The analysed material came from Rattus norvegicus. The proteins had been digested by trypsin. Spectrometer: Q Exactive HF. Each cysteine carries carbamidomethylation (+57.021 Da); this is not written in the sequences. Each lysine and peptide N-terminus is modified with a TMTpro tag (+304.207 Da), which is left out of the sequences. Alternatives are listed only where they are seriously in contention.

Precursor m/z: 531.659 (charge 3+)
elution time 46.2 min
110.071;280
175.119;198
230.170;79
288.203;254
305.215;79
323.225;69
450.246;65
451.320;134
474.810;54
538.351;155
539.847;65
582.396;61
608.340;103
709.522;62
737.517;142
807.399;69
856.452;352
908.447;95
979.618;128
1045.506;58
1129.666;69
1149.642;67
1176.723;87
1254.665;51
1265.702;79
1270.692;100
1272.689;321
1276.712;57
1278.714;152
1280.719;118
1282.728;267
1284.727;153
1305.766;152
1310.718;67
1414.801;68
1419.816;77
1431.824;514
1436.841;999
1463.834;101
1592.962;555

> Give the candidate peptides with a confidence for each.
KPNVEEIR (prob. 99%)

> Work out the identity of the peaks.
1592.962 is parent; 856.452 is y7; 288.203 is y2; 175.119 is y1; 1305.766 is b6; 737.517 is b1; 1176.723 is b5; 305.215 is tag ion; 709.522 is a1; 474.810 is b3(2+)

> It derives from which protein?
Rho GTPase-activating protein 39 (Arhgap39, A6HSD4), residues 895 to 902.

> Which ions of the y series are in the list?
y1, y2 and y7.

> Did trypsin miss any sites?
Missed cleavages: none.

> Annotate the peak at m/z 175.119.
Peak m/z 175.119 -> y1: the last residue (R), charge 1+.